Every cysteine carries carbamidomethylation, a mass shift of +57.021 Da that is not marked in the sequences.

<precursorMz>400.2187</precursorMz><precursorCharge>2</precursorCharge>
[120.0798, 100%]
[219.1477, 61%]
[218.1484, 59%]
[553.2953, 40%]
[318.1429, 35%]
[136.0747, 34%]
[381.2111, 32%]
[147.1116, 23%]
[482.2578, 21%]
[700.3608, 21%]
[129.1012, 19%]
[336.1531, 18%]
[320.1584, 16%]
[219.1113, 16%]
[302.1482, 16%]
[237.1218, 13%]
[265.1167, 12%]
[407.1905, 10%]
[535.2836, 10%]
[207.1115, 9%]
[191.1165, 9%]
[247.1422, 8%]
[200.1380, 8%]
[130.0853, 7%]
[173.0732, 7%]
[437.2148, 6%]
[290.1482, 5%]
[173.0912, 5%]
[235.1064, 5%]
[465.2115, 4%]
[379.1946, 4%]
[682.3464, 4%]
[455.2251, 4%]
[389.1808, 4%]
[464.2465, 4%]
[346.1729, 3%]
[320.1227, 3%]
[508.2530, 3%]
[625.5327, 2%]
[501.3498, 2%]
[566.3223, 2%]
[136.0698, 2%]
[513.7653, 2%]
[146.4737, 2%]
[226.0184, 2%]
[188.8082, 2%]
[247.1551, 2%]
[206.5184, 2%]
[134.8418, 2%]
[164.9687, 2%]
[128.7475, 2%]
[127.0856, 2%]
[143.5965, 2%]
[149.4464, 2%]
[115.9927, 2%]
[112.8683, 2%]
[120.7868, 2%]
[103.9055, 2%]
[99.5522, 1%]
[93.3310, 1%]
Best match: VFATYAK
Confidence: 99%
Molecular formula: C39H58N8O10
Error: -5.9 ppm
Share of listed intensity explained: 88%
Measured neutral mass: 798.423 Da
Order taken from the database: none
Assigned peaks: 120.0798 = imm. F | 129.1012 = y1-H2O | 130.0853 = y1-NH3 | 136.0747 = imm. Y | 147.1116 = y1 | 173.0912 = internal AT | 191.1165 = internal FA-CO | 200.1380 = y2-H2O | 207.1115 = internal YA-CO | 218.1484 = y2 | 219.1113 = internal FA | 219.1477 = a2 | 235.1064 = internal YA | 237.1218 = internal TY-CO | 247.1422 = b2 | 265.1167 = internal TY | 302.1482 = internal FAT-H2O | 318.1429 = internal ATY-H2O | 320.1584 = internal FAT | 336.1531 = internal ATY | 381.2111 = y3 | 407.1905 = internal ATYA | 464.2465 = y4-H2O | 482.2578 = y4 | 535.2836 = y5-H2O | 553.2953 = y5 | 682.3464 = y6-H2O | 700.3608 = y6

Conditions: The sample was digested using trypsin. Peptides were fragmented with HCD and the spectra were recorded on Orbitrap Fusion Lumos.